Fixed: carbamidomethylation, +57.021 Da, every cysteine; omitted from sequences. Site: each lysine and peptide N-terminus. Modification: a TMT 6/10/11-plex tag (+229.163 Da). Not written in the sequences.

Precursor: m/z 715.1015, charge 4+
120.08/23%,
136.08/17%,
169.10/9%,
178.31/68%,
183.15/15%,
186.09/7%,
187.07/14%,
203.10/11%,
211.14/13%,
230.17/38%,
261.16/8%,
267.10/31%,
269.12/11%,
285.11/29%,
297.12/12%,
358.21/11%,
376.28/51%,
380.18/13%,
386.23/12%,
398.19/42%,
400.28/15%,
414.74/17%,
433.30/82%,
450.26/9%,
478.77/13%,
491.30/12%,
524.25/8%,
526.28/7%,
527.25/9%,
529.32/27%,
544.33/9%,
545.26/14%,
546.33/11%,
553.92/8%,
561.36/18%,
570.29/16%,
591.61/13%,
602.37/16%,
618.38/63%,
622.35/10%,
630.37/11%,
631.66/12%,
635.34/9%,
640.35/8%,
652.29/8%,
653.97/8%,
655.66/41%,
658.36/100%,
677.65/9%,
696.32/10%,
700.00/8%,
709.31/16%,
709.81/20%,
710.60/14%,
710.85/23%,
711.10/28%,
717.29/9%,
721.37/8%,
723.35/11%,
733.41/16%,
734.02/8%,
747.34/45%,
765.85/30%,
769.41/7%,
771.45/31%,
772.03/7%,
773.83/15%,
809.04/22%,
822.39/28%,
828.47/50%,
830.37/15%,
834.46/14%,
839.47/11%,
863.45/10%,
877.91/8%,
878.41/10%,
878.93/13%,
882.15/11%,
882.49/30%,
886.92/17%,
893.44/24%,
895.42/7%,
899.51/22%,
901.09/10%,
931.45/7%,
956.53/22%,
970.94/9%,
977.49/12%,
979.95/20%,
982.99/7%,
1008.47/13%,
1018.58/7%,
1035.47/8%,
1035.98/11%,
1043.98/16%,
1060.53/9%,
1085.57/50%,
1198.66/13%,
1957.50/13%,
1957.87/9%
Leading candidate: AVEELGAGEILLNCIDCDGQGK with a calcium ion in place of two protons (+37.947 Da) (unlocalised), 90%
Fragment assignments:
int GQ	186.09
int GE	187.07
intact tag	230.17
y1	376.28
b2	400.28
y2	433.30
b3	529.32
y3-NH3	544.33
y3	561.36
y4	618.38
a4	630.37
b4-H2O	640.35
b4	658.36
precursor-H2O++++	710.60
precursor-NH3++++	710.85
precursor-NH3++++ isotope	711.10
y10++	717.29
y5	733.41
b5	771.45
y11++	773.83
b6	828.47
y12++	830.37
y13-H2O++	877.91
y13-H2O++ isotope	878.41
y13++	886.92
y6	893.44
b7	899.51
b8	956.53
y15-H2O++	970.94
y15++	979.95
y17-NH3++	1035.47
y17++	1043.98
b9	1085.57
b10	1198.66

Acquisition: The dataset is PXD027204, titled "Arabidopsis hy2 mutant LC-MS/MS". Origin (species): Arabidopsis thaliana. Experimental condition: strain: Col-4; material: seedlings; genotype: wild type; medium: half-strength Murashige and Skoog, 1% sucrose, agar; fraction: 5. The enzyme used for digestion was trypsin. Precursors were fragmented using HCD; instrument: Orbitrap Fusion Lumos.